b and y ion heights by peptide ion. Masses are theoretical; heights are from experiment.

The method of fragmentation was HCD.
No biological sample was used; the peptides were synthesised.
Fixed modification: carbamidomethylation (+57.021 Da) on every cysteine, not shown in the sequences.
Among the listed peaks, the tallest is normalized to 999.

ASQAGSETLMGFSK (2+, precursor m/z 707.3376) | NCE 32
147.113 114 y1+
159.076 116 b2+
234.145 326 y2+
287.135 373 b3+
358.172 206 b4+
381.213 146 y3+
415.194 40 b5+
438.235 612 y4+
502.226 18 b6+
564.274 8 y11++
569.275 479 y5+
628.303 25 y12++
631.268 11 b7+
671.819 10 y13++
682.359 222 y6+
732.316 8 b8+
783.407 330 y7+
845.400 8 b9+
912.450 237 y8+
999.482 257 y9+
1056.503 999 y10+
1127.540 741 y11+
1255.599 30 y12+

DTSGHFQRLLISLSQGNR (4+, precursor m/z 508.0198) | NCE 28
173.595 7 y3++
175.119 72 y1+
217.082 72 b2+
237.625 71 y4++
281.141 208 y5++
289.162 44 y2+
337.683 23 y6++
346.183 881 y3+
381.199 5 y7++
385.868 10 b10+++
423.563 13 b11+++
452.574 30 b12+++
465.215 179 b8++
474.242 583 y4+
490.268 19 b13+++
494.283 33 y9++
498.194 30 b5+
519.279 84 b14+++
521.757 193 b9++
556.981 21 y14+++
561.274 595 y5+
575.988 11 y15+++
578.299 411 b10++
580.972 8 b16+++
604.999 110 y16+++
634.841 430 b11++
638.682 13 y17+++
645.263 11 b6+
674.358 36 y6+
678.357 999 b12++
734.899 88 b13++
761.390 32 y7+
778.415 79 b14++
874.474 7 y8+
1042.506 6 b9+
1155.591 14 b10+
1268.675 6 b11+

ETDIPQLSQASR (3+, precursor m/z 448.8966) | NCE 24
175.119 49 y1+
231.098 35 b2+
231.127 43 y4++
274.643 130 y5++
331.185 32 y6++
333.188 331 y3+
346.124 147 b3+
443.741 999 y8++
459.209 240 b4+
461.247 568 y4+
548.279 852 y5+
556.261 64 b5+
661.363 360 y6+
684.320 242 b6+
789.421 71 y7+
797.404 20 b7+

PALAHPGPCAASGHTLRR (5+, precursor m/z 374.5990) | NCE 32
169.097 225 b2+
175.119 431 y1+
228.142 36 y5+++
245.642 31 b5++
273.180 32 y4++
282.181 77 b3+
294.169 30 b6++
322.679 468 b7++
341.709 94 y5++
353.218 62 b4+
370.220 214 y6++
409.212 39 y11+++
413.736 999 y7++
449.254 586 y8++
451.221 234 b9++
484.773 258 y9++
486.740 32 b10++
490.277 327 b5+
545.352 52 y4+
564.788 44 y10++
641.825 63 y12++
644.352 58 b7+
690.352 89 y13++
741.404 27 b8+

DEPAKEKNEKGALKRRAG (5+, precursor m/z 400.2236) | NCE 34
245.077 202 b2+
303.178 34 y3+
350.732 44 y6++
386.251 42 y7++
400.570 103 y11+++
414.762 925 y8++
443.269 166 y12+++
478.809 441 y9++
486.283 205 y13+++
528.981 481 y14+++
543.331 260 y10++
552.660 999 y15+++
600.352 416 y11++
664.399 280 y12++
728.921 515 y13++

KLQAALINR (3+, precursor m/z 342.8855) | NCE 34
175.119 999 y1+
185.626 11 b3++
201.627 9 y3++
242.186 95 b2+
289.162 254 y2+
370.245 130 b3+
402.246 432 y3+
441.282 172 b4+
512.319 111 b5+
515.330 213 y4+
586.367 25 y5+
625.403 26 b6+
657.404 14 y6+

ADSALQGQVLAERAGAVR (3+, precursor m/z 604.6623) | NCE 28
175.119 28 y1+
187.071 90 b2+
274.103 103 b3+
315.196 7 y6++
345.140 117 b4+
379.717 14 y7++
415.236 63 y8++
458.225 75 b5+
471.778 49 y9++
521.312 53 y10++
585.341 64 y11++
586.283 27 b6+
613.852 918 y12++
677.881 999 y13++
734.423 548 y14++
769.942 143 y15++
813.458 172 y16++
870.971 30 y17++